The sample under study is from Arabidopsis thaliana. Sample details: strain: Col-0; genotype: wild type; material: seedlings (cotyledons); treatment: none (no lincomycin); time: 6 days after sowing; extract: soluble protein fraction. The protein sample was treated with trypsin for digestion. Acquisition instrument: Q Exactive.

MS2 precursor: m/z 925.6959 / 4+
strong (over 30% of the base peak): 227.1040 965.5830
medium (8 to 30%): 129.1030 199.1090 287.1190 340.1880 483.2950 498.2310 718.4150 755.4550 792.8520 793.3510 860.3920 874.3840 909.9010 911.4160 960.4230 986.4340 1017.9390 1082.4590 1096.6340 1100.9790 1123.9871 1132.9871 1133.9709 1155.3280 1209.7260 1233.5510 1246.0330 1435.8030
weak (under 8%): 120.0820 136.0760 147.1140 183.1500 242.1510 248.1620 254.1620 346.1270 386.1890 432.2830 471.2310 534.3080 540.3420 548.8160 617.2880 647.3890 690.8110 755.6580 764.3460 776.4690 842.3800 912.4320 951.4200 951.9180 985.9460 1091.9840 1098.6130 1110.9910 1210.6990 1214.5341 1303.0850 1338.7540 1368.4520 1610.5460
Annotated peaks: 147.1140: y1, 248.1620: y2, 432.2830: y4, 755.4550: y7, 965.5830: y9, 483.2950: y9++, 1096.6340: y10, 548.8160: y10++, 1338.7540: y12, 1435.8030: y13, 718.4150: y13++, 254.1620: b2, 498.2310: b4, 911.4160: b9, 1233.5510: b12, 617.2880: b12++, 690.8110: b13++, 764.3460: b14++, 792.8520: b15++, 874.3840: b16++, 909.9010: b17++, 960.4230: b18++, 1017.9390: b19++, 1082.4590: b20++, 1132.9871: b21++, 755.6580: b21+++, 1246.0330: b23++, 129.1030: y1-H2O, 951.4200: b18-H2O++, 951.9180: b18-NH3++, 1123.9871: b21-H2O++, 199.1090: int TP, 227.1040: int PE, 242.1510: int IGA, 340.1880: int PEL, 346.1270: int TDE, 471.2310: int PELM, 534.3080: int PLSHV, 647.3890: int PLSHVL, 120.0820: imm. F, 136.0760: imm. Y, 793.3510: b15++ isotope
Rank 1: RPEDIGAGDQGHM[Oxidation]FGYATDETPELMPLSHVLATK
Est. probability: 99%
PTMs: oxidation on M13
Theoretical neutral mass: 3698.7345 Da
Error: +5.4 ppm
Bonds covered: 21 of 33
Precursor neutral mass: 3698.754 Da